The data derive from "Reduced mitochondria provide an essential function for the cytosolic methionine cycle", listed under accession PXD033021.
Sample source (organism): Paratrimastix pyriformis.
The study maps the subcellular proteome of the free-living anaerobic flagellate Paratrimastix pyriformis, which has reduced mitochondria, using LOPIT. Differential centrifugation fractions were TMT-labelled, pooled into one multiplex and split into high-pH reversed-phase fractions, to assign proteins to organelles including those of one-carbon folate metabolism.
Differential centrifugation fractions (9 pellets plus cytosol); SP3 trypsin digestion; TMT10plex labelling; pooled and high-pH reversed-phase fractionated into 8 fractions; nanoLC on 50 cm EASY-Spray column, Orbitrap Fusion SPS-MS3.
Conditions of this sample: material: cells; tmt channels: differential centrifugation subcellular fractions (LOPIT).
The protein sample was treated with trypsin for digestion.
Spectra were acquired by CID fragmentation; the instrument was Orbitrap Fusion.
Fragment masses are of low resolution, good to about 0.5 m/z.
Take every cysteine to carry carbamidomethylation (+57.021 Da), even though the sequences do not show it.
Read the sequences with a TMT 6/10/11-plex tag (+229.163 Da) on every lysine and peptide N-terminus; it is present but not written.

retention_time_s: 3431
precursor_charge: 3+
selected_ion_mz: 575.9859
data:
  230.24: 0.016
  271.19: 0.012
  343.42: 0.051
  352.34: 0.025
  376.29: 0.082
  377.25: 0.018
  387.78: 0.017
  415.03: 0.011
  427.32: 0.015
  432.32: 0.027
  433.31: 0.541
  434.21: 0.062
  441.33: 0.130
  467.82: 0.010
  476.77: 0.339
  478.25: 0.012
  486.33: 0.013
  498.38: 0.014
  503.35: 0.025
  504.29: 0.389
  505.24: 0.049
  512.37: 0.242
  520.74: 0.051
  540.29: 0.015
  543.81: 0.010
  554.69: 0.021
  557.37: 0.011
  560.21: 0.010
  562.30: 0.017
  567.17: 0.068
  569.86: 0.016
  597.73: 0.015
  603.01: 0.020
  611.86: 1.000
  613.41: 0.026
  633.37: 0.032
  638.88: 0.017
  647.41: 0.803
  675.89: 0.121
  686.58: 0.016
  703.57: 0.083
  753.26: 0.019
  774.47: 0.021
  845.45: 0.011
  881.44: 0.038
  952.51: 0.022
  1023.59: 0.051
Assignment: HAEWQAAQAAGK, almost certain
PTMs: only the fixed ones
Molecular formula: C71[13C]8H122N20[15N]2O21
Calculated monoisotopic mass: 1724.9364 Da
Precursor error: -0.3 ppm
Explained intensity: 88%
Bond coverage: 6 of 11
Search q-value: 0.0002
Protein's organism: Paratrimastix pyriformis
Residues the ladder does not order: H1-Q5, Q8-A9
Peaks accounted for: 611.86 (b9^2) | 647.41 (b10^2) | 433.31 (y2) | 504.29 (y3) | 476.77 (b6^2) | 512.37 (b7^2) | 441.33 (b5^2) | 675.89 (b11^2) | 703.57 (y5) | 376.29 (y1) | 434.21 (y2+i) | 1023.59 (b7) | 505.24 (y3+i) | 881.44 (b5) | 352.34 (y5^2) | 503.35 (b7-H2O^2) | 952.51 (b6) | 774.47 (y6) | 603.01 (b9-H2O^2) | 377.25 (y1+i)